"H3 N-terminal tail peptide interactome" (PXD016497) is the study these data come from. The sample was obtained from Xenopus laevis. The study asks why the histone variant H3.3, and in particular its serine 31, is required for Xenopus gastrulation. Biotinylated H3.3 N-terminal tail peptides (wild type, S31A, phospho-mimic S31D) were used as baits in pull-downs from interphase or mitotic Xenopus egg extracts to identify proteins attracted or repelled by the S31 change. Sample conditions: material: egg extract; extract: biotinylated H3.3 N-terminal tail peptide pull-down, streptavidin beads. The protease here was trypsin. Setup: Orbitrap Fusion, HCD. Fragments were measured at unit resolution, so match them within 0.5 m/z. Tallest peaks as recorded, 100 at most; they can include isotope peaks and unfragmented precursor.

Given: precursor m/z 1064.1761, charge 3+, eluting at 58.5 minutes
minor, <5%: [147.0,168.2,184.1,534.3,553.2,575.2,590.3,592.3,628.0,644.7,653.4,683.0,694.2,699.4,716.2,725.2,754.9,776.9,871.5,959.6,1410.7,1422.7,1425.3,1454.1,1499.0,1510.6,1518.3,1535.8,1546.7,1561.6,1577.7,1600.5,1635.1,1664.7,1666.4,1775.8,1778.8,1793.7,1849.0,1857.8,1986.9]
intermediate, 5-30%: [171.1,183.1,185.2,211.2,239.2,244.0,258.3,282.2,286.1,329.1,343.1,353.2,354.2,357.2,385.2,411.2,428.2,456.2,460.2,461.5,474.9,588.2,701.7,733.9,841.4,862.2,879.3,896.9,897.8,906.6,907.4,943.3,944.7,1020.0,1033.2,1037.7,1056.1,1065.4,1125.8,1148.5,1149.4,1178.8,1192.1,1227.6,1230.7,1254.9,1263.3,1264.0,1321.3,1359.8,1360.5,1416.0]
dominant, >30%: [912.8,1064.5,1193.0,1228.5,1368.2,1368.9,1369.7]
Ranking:
#1 VADGLPLAASMQEDEQSGRDLQQYQNQAK | 0.99
Modified residues: none
Explained intensity: 31%
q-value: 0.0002
Precursor neutral mass: 3189.506 Da
Assignments:
mz,ion
1368.2,y24^2
912.8,y24^3
1263.3,y22^2
428.2,a5
329.1,y3-NH3
343.1,b4
1227.6,y21^2
456.2,b5
1192.1,y20^2
286.1,b3
460.2,y4
171.1,b2
588.2,y5
1148.5,y19^2
879.3,y7
896.9,y15^2
147.0,y1
553.2,b6
1535.8,y13